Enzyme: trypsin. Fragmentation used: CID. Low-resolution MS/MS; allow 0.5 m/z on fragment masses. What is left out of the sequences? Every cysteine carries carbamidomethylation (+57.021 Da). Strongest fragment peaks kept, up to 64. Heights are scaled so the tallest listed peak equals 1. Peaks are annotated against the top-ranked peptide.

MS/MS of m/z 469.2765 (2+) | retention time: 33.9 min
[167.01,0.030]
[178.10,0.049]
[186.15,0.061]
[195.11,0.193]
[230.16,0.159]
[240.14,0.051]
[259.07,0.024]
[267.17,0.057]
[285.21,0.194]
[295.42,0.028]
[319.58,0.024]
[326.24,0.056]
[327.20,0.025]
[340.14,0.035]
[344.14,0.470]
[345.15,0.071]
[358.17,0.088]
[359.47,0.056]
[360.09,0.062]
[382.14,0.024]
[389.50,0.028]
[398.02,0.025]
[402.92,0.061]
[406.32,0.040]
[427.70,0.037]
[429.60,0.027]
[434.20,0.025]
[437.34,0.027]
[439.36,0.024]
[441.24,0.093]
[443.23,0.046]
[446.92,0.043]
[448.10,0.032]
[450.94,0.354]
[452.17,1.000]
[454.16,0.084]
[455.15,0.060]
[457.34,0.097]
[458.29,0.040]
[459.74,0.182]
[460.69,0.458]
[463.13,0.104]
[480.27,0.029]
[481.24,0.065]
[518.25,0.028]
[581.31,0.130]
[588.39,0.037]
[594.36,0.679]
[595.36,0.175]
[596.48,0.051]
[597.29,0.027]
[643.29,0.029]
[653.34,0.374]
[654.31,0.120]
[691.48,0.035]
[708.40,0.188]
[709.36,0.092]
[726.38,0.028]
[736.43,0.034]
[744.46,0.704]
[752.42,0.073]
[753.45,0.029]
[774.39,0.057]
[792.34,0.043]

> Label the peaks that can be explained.
230.16 [y2] | 344.14 [y3] | 457.34 [y4] | 653.34 [y6] | 752.42 [y7] | 441.24 [y8 2+] | 186.15 [b2] | 285.21 [b3] | 382.14 [b4] | 481.24 [b5] | 594.36 [b6] | 708.40 [b7] | 267.17 [b3-H2O] | 691.48 [b7-NH3] | 460.69 [parent-H2O 2+] | 458.29 [y4 isotope] | 595.36 [b6 isotope] | 654.31 [y6 isotope] | 709.36 [b7 isotope] | 753.45 [y7 isotope]

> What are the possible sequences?
GKVPVINPN
Match confidence: confident
Other possibilities: none

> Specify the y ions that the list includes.
y2, y3, y4, y6, y7 and y8.

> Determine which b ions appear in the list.
b2, b3, b4, b5, b6 and b7.

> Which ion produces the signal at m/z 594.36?
mz=594.36; ion=b6; description=the first 6 residues (GKVPVI), charge 1+